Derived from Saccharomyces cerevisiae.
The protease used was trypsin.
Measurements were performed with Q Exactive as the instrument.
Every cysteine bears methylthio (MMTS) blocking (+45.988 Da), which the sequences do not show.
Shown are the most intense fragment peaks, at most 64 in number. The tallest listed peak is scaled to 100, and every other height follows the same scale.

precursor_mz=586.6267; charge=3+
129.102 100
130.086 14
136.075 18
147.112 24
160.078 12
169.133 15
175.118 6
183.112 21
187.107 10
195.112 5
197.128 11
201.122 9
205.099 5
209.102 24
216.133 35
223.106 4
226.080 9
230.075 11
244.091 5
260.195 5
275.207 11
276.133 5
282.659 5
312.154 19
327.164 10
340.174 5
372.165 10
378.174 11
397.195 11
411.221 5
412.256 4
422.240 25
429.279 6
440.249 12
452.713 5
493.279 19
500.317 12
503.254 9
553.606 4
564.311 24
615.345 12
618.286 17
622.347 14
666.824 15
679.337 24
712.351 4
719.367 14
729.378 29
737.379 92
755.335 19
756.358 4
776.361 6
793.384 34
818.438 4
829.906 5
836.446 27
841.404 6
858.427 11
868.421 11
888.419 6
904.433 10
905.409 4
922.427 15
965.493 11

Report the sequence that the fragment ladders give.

Precursor m/z 586.6267 at 3+ works out to 1756.858 Da neutral mass.

In the y series, reading runs from the C-terminus and begins at water plus a proton (19.018):
y1 147.112: +128.094 = K
y2 275.207: +128.095 = K
y3 422.240: +147.033 = M(+15.99)
y4 493.279: +71.039 = A
y5 564.311: +71.032 = A
y6 679.337: +115.026 = D
y7 793.384: +114.047 = N
y8 922.427: +129.043 = E
Last y ion to whole peptide (MH+): 835.44 = residues not identified by this step

b ladder from the N-terminus, baseline proton = 1.007:
b? 622.347: +621.340 = residues not identified by this step
b? 737.379: +115.032 = D
b? 836.446: +99.067 = V
b? 965.493: +129.047 = E

Reading, N- to C-terminus: {621.340}DVENDAAM(ox)KK (unresolved stretches are given as masses).

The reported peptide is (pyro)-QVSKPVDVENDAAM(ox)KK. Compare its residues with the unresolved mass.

621.340: (pyro)-QVSKPV, 621.349 by calculation
Calculated mass 1756.867 Da; observed 1756.858 Da.

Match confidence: 99%
What each peak is: 147.112 y1 | 275.207 y2 | 422.240 y3 | 493.279 y4 | 564.311 y5 | 282.659 y5^2+ | 679.337 y6 | 340.174 y6^2+ | 793.384 y7 | 397.195 y7^2+ | 922.427 y8 | 666.824 y12^2+ | 622.347 b6 | 737.379 b7 | 836.446 b8 | 965.493 b9 | 129.102 y1-H2O | 130.086 y1-NH3 | 429.279 y4-CH4SO | 500.317 y5-CH4SO | 615.345 y6-CH4SO | 776.361 y7-NH3 | 858.427 y8-CH4SO | 452.713 y8-H2O^2+ | 719.367 b7-H2O | 818.438 b8-H2O | 183.112 a2 | 169.133 PV-CO internal | 187.107 VS internal | 197.128 PV internal | 216.133 SK internal | 226.080 EN-H2O internal | 230.075 ND internal | 244.091 EN internal | 312.154 PVD internal | 411.221 PVDV internal | 412.256 VSKP internal | 440.249 KPVD internal